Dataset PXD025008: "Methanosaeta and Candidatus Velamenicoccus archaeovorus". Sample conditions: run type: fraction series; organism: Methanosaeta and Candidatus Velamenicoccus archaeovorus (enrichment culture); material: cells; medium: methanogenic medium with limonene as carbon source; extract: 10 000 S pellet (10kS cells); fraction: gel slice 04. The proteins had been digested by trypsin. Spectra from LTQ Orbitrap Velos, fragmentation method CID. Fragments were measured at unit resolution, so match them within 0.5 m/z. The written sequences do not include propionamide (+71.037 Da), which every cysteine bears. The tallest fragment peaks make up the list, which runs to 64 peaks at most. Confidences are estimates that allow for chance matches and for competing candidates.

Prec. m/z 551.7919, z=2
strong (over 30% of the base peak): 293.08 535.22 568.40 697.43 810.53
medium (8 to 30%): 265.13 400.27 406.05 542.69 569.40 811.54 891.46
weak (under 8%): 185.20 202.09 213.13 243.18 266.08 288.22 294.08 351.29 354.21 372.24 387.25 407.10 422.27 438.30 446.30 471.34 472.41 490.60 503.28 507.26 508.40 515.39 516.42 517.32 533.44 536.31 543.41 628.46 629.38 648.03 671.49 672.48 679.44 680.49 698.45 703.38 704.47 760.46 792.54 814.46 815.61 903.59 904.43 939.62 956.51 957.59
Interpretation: YELEPAPGVK, probability 99%
PTMs: none
Elemental formula: C51H79N11O16
Mass error: -1.2 ppm
Backbone bonds with an ion: 6 of 9
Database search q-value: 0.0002
Neutral mass: 1101.569 Da
Residues whose order the peaks leave open: P5-A6, P7-V9
Fragment assignments: a2 265.13, b2 293.08, y4 400.27, y8++ or b3 406.05, a4 507.26, b4-H2O 517.32, b4 535.22, b4 iso1 536.31, parent-H2O++ 542.69, y6 568.40, y6 iso1 569.40, y7-H2O 679.44, y7 697.43, y7 iso1 698.45, b6 703.38, b6 iso1 704.47, y8 810.53, y8 iso1 811.54, y9 939.62, b9 956.51, b9 iso1 957.59